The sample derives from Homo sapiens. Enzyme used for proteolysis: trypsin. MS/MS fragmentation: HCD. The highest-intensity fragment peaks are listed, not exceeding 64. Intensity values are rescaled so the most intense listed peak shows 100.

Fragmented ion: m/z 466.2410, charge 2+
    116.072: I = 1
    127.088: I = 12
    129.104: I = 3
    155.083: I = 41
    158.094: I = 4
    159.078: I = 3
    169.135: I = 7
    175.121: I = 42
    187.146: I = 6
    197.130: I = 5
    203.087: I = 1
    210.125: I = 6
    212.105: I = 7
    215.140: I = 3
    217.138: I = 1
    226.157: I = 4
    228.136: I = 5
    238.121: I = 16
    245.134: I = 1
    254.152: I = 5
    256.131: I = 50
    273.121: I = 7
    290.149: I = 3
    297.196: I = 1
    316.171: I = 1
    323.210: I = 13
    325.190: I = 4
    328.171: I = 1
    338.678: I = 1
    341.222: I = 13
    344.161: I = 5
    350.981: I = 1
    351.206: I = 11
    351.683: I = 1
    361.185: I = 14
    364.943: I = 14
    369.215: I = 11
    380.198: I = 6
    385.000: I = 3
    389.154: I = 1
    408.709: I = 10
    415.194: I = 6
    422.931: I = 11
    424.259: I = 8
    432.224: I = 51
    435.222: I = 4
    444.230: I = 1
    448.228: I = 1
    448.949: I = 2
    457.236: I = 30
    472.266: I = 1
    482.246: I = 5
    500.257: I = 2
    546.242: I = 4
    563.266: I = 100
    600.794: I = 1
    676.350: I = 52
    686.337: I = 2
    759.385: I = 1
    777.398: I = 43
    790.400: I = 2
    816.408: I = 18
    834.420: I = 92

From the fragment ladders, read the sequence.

A precursor at m/z 466.2410 with charge 2+ means a neutral mass of 930.467 Da.

y series, read from the C-terminus, starting from water plus a proton (19.018):
y1 175.121: +156.103 = R
y2 290.149: +115.028 = D
y3 361.185: +71.036 = A
y4 432.224: +71.039 = A
y5 563.266: +131.042 = M
y6 676.350: +113.084 = L/I
y7 777.398: +101.048 = T
y8 834.420: +57.022 = G
MH+ exceeds the last y ion by 97.05, corresponding to P

b ladder as read from the N-terminus, with a proton (1.007) as the base:
b2 155.083: +154.076 = a gap that may be G + P (this step gives no order)
b3 256.131: +101.048 = T
b4 369.215: +113.084 = L/I
b5 500.257: +131.042 = M

The match is the peptide PGTLMAADR. Its calculated mass is 930.459 Da. These steps cannot tell L from I.

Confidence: very high, 99%
Peak assignments: y1+ (175.121); y2+ (290.149); y3+ (361.185); y4+ (432.224); y5+ (563.266); y6+ (676.350); y6++ (338.678); y7+ (777.398); y8+ (834.420); b2+ (155.083); b3+ (256.131); b4+ (369.215); b5+ (500.257); y1-NH3+ (158.094); y2-NH3+ (273.121); y3-NH3+ (344.161); y4-NH3+ (415.194); y5-NH3+ (546.242); y7-H2O+ (759.385); y7-H2O++ (380.198); y8-H2O+ (816.408); y8-H2O++ (408.709); b3-H2O+ (238.121); b4-H2O+ (351.206); b5-H2O+ (482.246); a2+ (127.088); a3+ (228.136); a4+ (341.222); a5+ (472.266); parent-H2O++ (457.236); int GT (159.078); int TL-CO (187.146); int TL-H2O (197.130); int MA (203.087); int TL (215.140); int LM-CO (217.138); int LM (245.134); int LMA (316.171); int MAAD (389.154)